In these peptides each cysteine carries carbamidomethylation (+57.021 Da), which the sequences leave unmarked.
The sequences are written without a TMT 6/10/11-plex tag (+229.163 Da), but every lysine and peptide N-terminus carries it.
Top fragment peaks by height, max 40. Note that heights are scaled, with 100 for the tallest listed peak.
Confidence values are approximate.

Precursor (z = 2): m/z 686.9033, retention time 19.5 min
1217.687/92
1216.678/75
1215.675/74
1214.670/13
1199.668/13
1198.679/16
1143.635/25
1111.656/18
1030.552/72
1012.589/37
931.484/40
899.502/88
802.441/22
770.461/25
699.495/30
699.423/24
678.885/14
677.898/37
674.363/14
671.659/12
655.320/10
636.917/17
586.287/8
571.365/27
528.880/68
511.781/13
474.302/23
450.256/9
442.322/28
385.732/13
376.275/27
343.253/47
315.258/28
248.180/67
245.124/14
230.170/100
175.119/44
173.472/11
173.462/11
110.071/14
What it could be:
#1 LVEQAEIVSR (0.99)
Elemental formula: C57[13C]4H106N15[15N]O19
Error: -0.3 ppm
Cleavages seen: 9 of 9
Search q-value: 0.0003
From protein: Serine/threonine-protein kinase TOR (CTHT_0046380, G0S9M0)
Location: 1871-1880
What each peak is:
y1 +R 175.119
y4 +IVS 474.302
y7 +QAE 802.441
y8 +E 931.484
y9 +V 1030.552
b1 +L 343.253
b2 +V 442.322
b3 +E 571.365
b4 +Q 699.423
b5 +A 770.461
b6 +E 899.502
b7 +I 1012.589
b8 +V 1111.656
b9 +S 1198.679
y2-NH3 245.124
a1 315.258
precursor-H2O²⁺ 677.898
intact tag 230.170

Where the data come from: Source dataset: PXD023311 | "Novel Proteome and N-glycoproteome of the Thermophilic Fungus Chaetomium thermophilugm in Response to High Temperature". Organism of origin: Thermochaetoides thermophila. Experimental condition: strain: CGMCC 3.17990; material: mycelium; medium: CCM medium; time: 3 days growth; temperature: 30, 50 and 55 °C mixed in one TMT set; fraction: 13. Protein cleavage by trypsin. The mass spectrometer used was Q Exactive Plus, with HCD as the fragmentation method.